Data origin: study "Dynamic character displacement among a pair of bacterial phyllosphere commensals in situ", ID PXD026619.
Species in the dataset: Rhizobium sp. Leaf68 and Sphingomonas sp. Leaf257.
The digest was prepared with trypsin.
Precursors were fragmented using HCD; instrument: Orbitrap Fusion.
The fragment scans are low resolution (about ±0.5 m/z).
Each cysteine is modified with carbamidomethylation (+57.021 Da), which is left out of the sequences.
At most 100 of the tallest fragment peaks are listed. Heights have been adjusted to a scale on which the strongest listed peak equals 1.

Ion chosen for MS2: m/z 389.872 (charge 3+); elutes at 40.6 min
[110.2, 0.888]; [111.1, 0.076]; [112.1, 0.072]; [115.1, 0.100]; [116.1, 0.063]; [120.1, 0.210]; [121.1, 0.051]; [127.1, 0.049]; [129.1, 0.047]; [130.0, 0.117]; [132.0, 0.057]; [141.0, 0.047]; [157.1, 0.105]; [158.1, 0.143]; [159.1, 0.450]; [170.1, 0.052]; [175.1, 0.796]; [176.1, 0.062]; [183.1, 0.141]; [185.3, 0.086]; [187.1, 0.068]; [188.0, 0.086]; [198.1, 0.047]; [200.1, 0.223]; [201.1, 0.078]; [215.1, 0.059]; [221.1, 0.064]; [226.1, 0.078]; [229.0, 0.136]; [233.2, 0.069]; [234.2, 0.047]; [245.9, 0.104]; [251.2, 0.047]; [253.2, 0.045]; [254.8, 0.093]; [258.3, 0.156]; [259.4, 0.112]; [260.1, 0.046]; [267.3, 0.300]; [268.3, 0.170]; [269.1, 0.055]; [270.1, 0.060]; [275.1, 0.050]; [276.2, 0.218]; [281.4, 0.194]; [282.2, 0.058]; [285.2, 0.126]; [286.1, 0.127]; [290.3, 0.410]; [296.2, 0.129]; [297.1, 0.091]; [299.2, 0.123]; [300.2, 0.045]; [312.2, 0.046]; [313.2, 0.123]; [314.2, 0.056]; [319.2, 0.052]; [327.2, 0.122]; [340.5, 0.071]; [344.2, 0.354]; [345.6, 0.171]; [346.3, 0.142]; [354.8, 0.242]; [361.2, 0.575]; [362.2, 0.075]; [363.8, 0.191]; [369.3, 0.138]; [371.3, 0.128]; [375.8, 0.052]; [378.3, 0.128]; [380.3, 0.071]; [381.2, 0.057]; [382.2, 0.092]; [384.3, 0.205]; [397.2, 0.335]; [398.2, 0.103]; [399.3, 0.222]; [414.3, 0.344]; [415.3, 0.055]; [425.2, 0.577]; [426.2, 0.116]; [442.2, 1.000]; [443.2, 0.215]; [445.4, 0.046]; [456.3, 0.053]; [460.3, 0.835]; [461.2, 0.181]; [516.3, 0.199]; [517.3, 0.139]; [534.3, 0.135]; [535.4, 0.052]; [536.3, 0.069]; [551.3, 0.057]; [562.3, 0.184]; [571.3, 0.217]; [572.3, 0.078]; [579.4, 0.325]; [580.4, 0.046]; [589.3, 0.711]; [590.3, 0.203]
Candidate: (carb)-RLEHEVWR
Estimated confidence: highly likely
Modifications: carbamylation on the N-terminus | Matched intensity: 52% | Cleavages seen: 7 of 7 | Observed mass: 1166.594 Da
Matched peaks: immonium H at 110.2 | y1-H2O or b2++ at 157.1 | y1-NH3 at 158.1 | immonium W at 159.1 | y1 at 175.1 | b1 at 200.1 | a2 at 285.2 | b4++ at 290.3 | b2-NH3 at 296.2 | b2 at 313.2 | b5++ or y5-H2O++ at 354.8 | y2 at 361.2 | y2 13C at 362.2 | y5++ at 363.8 | a3 at 414.3 | b3-NH3 at 425.2 | b3-NH3 13C at 426.2 | b3 at 442.2 | y3 at 460.3 | y3 13C at 461.2 | b4 at 579.4 | b4 13C at 580.4 | y4 at 589.3 | y4 13C at 590.3